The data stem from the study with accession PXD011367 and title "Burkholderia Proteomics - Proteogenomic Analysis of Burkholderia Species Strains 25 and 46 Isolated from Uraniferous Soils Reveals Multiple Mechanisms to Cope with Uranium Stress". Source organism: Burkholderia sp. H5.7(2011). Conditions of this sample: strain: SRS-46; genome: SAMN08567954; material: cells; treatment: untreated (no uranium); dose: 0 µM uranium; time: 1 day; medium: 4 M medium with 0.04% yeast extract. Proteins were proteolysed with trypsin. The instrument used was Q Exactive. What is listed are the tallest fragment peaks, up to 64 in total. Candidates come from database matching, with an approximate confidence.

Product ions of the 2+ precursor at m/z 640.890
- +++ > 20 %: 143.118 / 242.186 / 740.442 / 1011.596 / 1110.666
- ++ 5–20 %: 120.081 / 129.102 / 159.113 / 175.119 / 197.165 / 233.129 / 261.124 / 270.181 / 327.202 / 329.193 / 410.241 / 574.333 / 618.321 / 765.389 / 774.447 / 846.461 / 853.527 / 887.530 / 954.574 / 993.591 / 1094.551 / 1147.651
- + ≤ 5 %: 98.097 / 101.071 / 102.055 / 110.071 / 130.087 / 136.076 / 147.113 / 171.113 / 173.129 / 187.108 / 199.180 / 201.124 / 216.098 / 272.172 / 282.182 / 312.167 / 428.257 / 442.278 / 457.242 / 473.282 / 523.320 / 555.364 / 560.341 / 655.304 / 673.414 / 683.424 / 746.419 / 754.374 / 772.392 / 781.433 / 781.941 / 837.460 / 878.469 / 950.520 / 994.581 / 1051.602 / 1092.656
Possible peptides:
- [+57.0215]-IVGTLGQILGPR, 0.80
Measured neutral mass: 1279.765 Da
Identified fragments: y1 (175.119) | y2 (272.172) | y3 (329.193) | y4 (442.278) | y5 (555.364) | y6 (683.424) | y7 (740.442) | y8 (853.527) | y9 (954.574) | y10 (1011.596) | y11 (1110.666) | b1 (171.113) | b2 (270.181) | b3 (327.202) | y3-17 (312.167) | y10-18 (993.591) | y11-18 (1092.656) | b4-18 (410.241) | b5-18 (523.320) | a1 (143.118) | a2 (242.186) | imm. Q (101.071)